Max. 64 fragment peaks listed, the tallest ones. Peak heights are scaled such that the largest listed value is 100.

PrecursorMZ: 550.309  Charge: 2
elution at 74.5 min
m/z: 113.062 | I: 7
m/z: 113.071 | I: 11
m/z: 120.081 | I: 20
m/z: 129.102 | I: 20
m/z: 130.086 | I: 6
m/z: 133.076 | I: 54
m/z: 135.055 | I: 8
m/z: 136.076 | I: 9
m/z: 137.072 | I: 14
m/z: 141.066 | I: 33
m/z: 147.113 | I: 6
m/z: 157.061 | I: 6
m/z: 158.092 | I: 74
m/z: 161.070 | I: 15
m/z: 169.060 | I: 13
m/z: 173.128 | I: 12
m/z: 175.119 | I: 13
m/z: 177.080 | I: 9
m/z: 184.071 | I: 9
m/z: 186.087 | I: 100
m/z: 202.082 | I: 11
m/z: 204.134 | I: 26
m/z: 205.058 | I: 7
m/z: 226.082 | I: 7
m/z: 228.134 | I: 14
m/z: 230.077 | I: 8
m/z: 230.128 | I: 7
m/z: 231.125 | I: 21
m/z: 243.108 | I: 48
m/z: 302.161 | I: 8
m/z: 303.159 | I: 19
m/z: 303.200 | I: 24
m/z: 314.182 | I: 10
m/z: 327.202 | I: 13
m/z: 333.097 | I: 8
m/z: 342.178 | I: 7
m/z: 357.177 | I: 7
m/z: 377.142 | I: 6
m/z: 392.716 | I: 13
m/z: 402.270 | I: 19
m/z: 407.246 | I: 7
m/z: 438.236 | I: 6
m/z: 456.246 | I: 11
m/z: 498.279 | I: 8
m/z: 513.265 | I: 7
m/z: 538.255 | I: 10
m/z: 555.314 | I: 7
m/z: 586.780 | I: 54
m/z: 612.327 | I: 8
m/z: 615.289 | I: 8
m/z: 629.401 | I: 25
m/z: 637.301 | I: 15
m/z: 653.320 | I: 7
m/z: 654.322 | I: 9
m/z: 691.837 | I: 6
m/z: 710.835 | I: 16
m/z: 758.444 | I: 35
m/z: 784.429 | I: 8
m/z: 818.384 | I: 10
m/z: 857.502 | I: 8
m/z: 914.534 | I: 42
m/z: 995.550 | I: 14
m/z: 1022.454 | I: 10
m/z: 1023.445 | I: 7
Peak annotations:
ion	m/z
y1-H2O	129.10
y1-NH3	130.09
y1	147.11
a2	158.09
b2-NH3	169.06
b2	186.09
y2	204.13
b3-NH3	226.08
internal AGV	228.13
b3	243.11
y3	303.20
a4	314.18
internal GAVV	327.20
b4	342.18
internal AGVE	357.18
y4	402.27
y7	629.40
y8	758.44
y9	857.50
y10	914.53
Likeliest peptide: NAGVEGAVVVGK
Match confidence: 0.99
Alternative assignments: -
Mods: none
Monoisotopic mass: 1098.6033 Da
Cleavages seen: 8 of 11
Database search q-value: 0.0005
Observed mass: 1098.603 Da

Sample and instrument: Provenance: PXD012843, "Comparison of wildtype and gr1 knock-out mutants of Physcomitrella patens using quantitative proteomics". The sample analysed here came from Physcomitrium patens. Conditions of this sample: material: protonema; treatment: high light; time: 1 h; mixed genotypes: wild type background (plastid roGFP2 sensor line) and gr1 knockout. The protease here was trypsin. Mass spectrometer Q Exactive, fragmentation HCD.